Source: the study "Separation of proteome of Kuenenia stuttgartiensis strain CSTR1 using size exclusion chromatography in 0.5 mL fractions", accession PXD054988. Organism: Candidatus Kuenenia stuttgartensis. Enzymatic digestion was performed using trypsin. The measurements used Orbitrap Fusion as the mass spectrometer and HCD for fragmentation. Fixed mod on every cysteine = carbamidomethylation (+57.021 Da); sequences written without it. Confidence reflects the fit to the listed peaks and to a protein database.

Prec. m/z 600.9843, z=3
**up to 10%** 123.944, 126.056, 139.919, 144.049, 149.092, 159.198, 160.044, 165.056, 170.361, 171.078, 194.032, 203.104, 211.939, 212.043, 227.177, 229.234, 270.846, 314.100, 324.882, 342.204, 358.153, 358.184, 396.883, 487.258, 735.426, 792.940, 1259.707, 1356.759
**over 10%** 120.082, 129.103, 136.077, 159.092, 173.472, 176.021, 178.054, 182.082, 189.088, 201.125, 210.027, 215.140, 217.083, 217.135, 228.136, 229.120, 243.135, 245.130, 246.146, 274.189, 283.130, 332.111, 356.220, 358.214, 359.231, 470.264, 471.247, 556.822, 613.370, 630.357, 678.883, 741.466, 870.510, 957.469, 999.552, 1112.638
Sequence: SEDIPFLEEKPLEVR
Assignment confidence: firm
Not ruled out: none
Theoretical neutral mass: 1799.9305 Da; Bonds covered: 10 of 14; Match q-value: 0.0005; From protein: Aspartate--tRNA(Asp/Asn) ligase (aspS, Q1PXT3); Residues: 459-473; Order not shown by the fragments: S1-E2, P11-E13, V14-R15
Fragment annotation: 274.189 y2; 613.370 y5; 741.466 y6; 870.510 y7; 999.552 y8; 1112.638 y9; 556.822 y9(2+); 1259.707 y10; 630.357 y10(2+); 1356.759 y11; 678.883 y11(2+); 735.426 y12(2+); 792.940 y13(2+); 217.083 b2; 332.111 b3; 314.100 b3-18; 189.088 a2; 201.125 int(DI-28); 215.140 int(LE-28); 217.135 int(PF-28); 229.120 int(DI); 243.135 int(LE); 245.130 int(PF); 342.204 int(LEV); 358.214 int(IPF); 487.258 int(PFLE); 120.082 immonium F